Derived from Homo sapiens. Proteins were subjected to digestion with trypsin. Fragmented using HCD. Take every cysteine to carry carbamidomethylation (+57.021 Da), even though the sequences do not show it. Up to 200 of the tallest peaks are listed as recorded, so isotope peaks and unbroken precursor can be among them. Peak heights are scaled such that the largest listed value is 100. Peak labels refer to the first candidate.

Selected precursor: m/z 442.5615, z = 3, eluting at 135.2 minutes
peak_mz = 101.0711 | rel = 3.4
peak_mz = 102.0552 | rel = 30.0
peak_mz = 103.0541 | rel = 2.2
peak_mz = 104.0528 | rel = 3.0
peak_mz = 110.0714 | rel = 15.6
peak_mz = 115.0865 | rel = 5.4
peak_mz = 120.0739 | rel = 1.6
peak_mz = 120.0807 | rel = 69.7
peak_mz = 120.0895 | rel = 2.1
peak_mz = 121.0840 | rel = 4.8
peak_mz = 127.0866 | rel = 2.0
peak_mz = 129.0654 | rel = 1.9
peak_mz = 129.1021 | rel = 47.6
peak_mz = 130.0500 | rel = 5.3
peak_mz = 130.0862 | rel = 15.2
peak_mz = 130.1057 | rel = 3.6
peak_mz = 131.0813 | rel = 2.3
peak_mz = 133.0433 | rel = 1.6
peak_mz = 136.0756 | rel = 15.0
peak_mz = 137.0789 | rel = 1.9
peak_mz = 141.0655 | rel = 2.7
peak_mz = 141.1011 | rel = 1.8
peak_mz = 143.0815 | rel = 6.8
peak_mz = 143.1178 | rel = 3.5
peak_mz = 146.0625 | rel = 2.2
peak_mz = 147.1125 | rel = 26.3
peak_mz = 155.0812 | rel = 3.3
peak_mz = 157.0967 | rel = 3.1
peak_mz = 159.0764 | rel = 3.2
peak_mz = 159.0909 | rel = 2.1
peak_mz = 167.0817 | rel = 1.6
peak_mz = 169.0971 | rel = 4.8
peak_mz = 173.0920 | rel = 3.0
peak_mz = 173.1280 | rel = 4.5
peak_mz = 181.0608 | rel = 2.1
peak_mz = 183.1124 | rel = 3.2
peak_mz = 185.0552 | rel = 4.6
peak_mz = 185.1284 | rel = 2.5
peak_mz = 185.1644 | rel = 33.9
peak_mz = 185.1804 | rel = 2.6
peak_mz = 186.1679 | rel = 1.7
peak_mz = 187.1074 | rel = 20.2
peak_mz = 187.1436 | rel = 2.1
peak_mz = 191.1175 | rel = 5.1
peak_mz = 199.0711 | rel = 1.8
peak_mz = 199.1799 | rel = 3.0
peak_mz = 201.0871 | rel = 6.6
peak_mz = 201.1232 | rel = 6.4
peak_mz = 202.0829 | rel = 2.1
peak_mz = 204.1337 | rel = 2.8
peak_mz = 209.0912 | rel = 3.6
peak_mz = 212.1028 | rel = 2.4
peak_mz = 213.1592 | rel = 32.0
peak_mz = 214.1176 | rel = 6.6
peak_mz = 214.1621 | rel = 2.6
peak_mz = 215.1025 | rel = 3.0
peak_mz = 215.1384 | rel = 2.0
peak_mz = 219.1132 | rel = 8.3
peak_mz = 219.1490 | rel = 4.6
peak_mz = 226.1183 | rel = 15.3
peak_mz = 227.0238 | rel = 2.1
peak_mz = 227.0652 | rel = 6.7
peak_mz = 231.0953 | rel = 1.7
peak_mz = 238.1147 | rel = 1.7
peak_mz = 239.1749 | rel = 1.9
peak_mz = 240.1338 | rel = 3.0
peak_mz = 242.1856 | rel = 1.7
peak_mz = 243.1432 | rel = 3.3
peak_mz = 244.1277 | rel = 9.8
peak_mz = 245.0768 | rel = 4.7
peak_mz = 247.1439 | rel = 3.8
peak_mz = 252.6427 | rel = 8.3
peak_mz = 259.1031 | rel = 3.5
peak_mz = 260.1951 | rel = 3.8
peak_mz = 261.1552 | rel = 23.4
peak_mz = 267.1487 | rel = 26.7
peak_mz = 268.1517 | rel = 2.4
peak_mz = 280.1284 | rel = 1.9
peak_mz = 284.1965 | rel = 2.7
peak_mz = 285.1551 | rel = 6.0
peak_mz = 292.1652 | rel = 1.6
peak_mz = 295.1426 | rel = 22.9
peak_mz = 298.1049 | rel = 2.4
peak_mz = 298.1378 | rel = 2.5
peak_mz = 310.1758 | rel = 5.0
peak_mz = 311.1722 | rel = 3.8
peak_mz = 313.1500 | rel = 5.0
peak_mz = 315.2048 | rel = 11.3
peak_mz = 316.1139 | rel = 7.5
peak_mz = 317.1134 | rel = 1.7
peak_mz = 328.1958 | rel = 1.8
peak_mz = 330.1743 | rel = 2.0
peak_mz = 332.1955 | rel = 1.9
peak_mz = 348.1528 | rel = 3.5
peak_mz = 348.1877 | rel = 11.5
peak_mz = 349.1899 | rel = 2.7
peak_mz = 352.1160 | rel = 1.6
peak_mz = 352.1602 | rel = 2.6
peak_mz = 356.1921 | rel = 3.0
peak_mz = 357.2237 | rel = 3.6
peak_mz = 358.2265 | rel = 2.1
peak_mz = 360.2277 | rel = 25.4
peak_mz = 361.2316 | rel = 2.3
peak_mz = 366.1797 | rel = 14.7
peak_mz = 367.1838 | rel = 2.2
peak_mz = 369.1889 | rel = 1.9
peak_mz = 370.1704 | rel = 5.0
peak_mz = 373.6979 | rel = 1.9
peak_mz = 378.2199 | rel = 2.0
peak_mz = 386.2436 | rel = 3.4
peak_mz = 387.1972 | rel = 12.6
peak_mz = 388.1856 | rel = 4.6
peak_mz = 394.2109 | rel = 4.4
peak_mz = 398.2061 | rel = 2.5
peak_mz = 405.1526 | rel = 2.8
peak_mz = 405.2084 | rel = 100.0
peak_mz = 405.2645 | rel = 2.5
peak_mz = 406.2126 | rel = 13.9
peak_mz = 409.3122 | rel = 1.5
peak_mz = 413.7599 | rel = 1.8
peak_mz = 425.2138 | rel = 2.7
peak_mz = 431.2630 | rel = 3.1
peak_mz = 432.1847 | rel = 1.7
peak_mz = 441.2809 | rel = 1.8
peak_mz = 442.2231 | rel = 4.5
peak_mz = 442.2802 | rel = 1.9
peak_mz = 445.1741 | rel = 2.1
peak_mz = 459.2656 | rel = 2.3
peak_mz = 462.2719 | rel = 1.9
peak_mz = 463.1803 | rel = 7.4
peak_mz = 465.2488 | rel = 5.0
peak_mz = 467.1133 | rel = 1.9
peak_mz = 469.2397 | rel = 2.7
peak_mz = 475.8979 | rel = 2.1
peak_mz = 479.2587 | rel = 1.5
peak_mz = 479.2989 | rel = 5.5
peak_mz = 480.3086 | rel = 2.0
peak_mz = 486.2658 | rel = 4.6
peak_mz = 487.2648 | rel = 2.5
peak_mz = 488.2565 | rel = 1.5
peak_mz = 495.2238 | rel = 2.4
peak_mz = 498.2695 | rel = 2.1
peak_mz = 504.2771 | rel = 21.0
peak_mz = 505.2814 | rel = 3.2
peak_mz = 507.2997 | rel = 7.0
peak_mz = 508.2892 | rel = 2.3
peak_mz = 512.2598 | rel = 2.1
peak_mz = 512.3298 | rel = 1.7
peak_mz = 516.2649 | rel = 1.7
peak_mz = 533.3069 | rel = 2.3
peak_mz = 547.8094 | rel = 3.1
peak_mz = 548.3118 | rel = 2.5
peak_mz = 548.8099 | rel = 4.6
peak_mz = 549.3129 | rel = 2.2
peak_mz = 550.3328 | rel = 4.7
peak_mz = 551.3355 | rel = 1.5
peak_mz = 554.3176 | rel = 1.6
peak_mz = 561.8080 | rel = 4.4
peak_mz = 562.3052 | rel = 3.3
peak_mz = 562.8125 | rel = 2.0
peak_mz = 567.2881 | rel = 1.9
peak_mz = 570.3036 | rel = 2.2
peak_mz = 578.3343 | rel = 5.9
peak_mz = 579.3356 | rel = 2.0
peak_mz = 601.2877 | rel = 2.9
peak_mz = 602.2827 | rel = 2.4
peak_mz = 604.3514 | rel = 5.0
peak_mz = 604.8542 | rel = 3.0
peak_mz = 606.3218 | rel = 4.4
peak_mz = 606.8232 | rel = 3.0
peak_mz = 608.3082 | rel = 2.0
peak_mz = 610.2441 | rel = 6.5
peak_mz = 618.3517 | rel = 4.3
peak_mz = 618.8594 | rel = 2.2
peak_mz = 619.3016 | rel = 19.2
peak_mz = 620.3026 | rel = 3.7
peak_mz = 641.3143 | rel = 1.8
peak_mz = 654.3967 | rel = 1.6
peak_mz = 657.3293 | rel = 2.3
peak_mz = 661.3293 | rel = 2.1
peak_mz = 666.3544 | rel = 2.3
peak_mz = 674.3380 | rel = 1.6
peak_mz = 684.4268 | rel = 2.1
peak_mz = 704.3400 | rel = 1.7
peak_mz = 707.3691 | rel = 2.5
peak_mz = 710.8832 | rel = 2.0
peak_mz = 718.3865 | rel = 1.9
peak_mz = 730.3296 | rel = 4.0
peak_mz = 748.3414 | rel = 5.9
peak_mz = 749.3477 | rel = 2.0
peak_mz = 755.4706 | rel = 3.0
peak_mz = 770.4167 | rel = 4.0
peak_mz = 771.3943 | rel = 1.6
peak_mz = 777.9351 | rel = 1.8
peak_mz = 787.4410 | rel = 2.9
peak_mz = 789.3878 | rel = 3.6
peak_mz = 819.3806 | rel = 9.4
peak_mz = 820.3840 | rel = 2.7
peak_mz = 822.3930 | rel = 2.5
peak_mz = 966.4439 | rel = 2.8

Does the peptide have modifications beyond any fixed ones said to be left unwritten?
None to report.

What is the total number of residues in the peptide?
Its length is 12 residues.

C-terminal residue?
Lysine, K.

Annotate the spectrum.
| m/z | ion |
|---|---|
| 147.11 | y1 |
| 261.16 | y2 |
| 131.08 | y2 2+ |
| 348.19 | y3 |
| 405.21 | y4 |
| 504.28 | y5 |
| 252.64 | y5 2+ |
| 619.30 | y6 |
| 748.34 | y7 |
| 819.38 | y8 |
| 966.44 | y9 |
| 213.16 | b2 |
| 360.23 | b3 |
| 507.30 | b4 |
| 578.33 | b5 |
| 707.37 | b6 |
| 822.39 | b7 |
| 129.10 | y1-H2O |
| 130.09 | y1-NH3 |
| 243.14 | y2-H2O |
| 244.13 | y2-NH3 |
| 330.17 | y3-H2O |
| 387.20 | y4-H2O |
| 388.19 | y4-NH3 |
| 486.27 | y5-H2O |
| 601.29 | y6-H2O |
| 602.28 | y6-NH3 |
| 730.33 | y7-H2O |
| 185.16 | a2 |
| 479.30 | a4 |
| 157.10 | internal-VG |
| 173.09 | internal-AE-CO |
| 187.11 | internal-DV-CO |
| 191.12 | internal-FA-CO |
| 201.09 | internal-AE |
| 202.08 | internal-SN |
| 215.10 | internal-DV |
| 219.11 | internal-FA |
| 219.15 | internal-VF-CO |
| 227.07 | internal-ED-H2O |
| 245.08 | internal-ED |
| 247.14 | internal-VF |
| 259.10 | internal-GSN |
| 267.15 | internal-FF-CO |
| 295.14 | internal-FF |
| 298.10 | internal-AED-H2O |
| 316.11 | internal-AED |
| 348.15 | internal-FAE |
| 366.18 | internal-FFA |
| 394.21 | internal-VFF |
| 463.18 | internal-FAED |
| 465.25 | internal-VFFA |
| 495.22 | internal-FFAE |
| 102.06 | immonium E |
| 120.08 | immonium F |
| 121.08 | immonium F isotope |
| 130.11 | y1-H2O isotope |
| 186.17 | a2 isotope |
| 214.16 | b2 isotope |
| 268.15 | internal-FF-CO isotope |
| 349.19 | y3 isotope |
| 361.23 | b3 isotope |
| 367.18 | internal-FFA isotope |
| 406.21 | y4 isotope |
| 487.26 | y5-H2O isotope |
| 505.28 | y5 isotope |
| 579.34 | b5 isotope |
| 620.30 | y6 isotope |
| 749.35 | y7 isotope |
| 820.38 | y8 isotope |

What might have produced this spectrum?
LVFFAEDVGSNK, 0.99

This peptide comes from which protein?
Amyloid-beta precursor protein (APP, P05067), residues 688 to 699.

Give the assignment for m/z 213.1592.
mz=213.1592; ion=b2; description=the first 2 residues (LV), charge 1+

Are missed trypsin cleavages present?
None were missed.